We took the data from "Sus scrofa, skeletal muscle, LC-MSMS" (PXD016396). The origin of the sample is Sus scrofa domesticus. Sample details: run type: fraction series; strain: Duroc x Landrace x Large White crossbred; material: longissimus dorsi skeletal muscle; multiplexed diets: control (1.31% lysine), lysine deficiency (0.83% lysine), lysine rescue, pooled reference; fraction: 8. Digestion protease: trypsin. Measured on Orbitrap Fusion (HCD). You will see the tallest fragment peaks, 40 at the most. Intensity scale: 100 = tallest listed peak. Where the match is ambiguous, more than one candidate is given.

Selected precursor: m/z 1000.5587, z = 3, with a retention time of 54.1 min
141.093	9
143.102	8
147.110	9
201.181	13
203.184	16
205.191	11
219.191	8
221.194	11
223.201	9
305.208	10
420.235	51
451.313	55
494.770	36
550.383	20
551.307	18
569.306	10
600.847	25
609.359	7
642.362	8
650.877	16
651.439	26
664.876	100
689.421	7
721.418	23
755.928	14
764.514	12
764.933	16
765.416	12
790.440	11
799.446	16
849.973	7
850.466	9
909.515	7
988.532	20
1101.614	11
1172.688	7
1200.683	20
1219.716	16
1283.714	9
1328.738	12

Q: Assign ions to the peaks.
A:
* 451.313 = y1+
* 550.383 = y2+
* 651.439 = y3+
* 764.514 = y4+
* 1283.714 = y9+
* 642.362 = y9++
* 420.235 = b1+
* 689.421 = b3+
* 988.532 = b6+
* 494.770 = b6++
* 1101.614 = b7+
* 551.307 = b7++
* 1200.683 = b8+
* 600.847 = b8++
* 1328.738 = b9+
* 664.876 = b9++
* 721.418 = b10++
* 764.933 = b11++
* 1219.716 = y9-CH4SO+
* 755.928 = b11-H2O++
* 799.446 = b12-H2O++
* 849.973 = b13-H2O++
* 850.466 = b13-NH3++
* 1172.688 = a8+

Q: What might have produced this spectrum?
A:
* (itraq8)-DIRPSDIVQISSTPTSSM(ox)LTVK(itraq8) - high

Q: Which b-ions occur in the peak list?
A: b1, b3, b6, b7, b8, b9, b10 and b11.

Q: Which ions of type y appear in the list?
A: y1, y2, y3, y4 and y9.

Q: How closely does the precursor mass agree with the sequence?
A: The error is +2.4 ppm, given a calculated m/z of 1000.5563.

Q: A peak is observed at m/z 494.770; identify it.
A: Ion: b6++. m/z: 494.770. Corresponds to the first 6 residues (DIRPSD), charge 2+.